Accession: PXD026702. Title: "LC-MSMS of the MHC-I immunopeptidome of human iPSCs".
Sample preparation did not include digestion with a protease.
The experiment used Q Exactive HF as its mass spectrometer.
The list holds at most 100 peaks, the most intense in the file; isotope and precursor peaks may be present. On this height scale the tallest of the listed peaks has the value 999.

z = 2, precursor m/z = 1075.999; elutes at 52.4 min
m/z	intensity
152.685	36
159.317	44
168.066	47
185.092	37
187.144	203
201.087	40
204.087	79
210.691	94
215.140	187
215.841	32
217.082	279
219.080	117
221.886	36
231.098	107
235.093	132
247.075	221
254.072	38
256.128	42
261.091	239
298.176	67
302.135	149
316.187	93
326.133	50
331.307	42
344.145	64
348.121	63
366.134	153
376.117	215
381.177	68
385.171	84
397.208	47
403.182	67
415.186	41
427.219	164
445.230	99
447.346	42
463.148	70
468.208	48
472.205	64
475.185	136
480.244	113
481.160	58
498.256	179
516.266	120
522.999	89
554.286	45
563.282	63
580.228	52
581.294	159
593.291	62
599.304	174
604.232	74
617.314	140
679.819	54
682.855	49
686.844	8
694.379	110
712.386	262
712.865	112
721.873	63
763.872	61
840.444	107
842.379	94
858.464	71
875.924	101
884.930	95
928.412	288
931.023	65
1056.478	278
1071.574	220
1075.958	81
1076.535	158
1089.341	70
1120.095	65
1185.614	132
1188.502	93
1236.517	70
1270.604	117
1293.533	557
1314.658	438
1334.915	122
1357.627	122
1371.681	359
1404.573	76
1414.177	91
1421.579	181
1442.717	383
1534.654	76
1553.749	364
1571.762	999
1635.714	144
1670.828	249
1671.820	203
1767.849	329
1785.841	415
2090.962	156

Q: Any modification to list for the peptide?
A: No modifications to list.

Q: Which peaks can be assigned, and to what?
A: y2 +ES 235.093, y3 +M 366.134, y4 +D 481.160, y5 +V 580.228, y11 1236.517, y12 +G 1293.533, y13 +Q 1421.579, y14 +L 1534.654, y15 +T 1635.714, b2 +TL 215.140, b3 +T 316.187, b4 +E 445.230, b5 +A 516.266, b6 +T 617.314, b8 +LQ 858.464, b10 +GR 1071.574, b11 +N 1185.614, b12 +E 1314.658, b13 +G 1371.681, b14 +A 1442.717, b14++ 721.873, b15 +E 1571.762, b16 +V 1670.828, b17 +D 1785.841, y2-H2O 217.082, y3-H2O 348.121, y4-H2O 463.148, y13-NH3 1404.573, b3-H2O 298.176, b4-H2O 427.219, b5-H2O 498.256, b6-H2O 599.304, b7-H2O 712.386, b8-H2O 840.444, b14-H2O++ 712.865, b15-H2O 1553.749, b17-H2O 1767.849, b17-NH3++ 884.930, a2 187.144, int EA 201.087, int DM-CO 219.080, int TE 231.098, int DM 247.075, int ME 261.091, int TEA 302.135, int EVD-H2O 326.133, int EVD 344.145, int DME 376.117, int TEAT 403.182, int EVDM 475.185, b16 isotope 1671.820

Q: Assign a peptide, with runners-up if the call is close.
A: TLTEATLQGRNEGAEVDMES
Confidence in the match: confident, 99%
Other contenders: nothing close